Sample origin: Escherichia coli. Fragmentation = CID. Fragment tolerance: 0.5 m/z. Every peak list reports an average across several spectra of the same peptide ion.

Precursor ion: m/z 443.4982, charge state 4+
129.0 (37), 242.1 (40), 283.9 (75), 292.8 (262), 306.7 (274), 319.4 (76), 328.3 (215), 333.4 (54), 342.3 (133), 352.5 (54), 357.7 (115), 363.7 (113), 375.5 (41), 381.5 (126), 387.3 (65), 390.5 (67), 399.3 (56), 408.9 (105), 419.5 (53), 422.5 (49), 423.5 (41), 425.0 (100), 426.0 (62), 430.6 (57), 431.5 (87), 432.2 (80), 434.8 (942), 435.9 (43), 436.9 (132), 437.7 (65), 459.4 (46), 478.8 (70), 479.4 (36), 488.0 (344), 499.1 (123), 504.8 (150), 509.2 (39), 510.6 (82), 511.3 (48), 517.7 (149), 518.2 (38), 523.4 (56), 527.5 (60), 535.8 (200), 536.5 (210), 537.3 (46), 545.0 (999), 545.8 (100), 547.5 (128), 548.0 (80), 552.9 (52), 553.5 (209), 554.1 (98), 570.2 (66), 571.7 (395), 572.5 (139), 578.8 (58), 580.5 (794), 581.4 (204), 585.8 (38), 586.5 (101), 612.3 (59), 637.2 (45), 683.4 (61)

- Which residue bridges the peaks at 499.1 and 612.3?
  Here the gap is 113.2, a match for leucine or isoleucine (L/I) with its residue mass of 113.1.

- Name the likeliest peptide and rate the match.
  - LKQELANGTLKQENGK: near certain

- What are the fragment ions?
  408.9  y7 2+
459.4  y8 2+
488.0  y9 2+
545.0  y10 2+
363.7  y10 3+
580.5  y11 2+
553.5  y15 3+
242.1  b2
499.1  b4
612.3  b5
683.4  b6
306.7  b5 2+ or y8 3+
342.3  a3 or b6 2+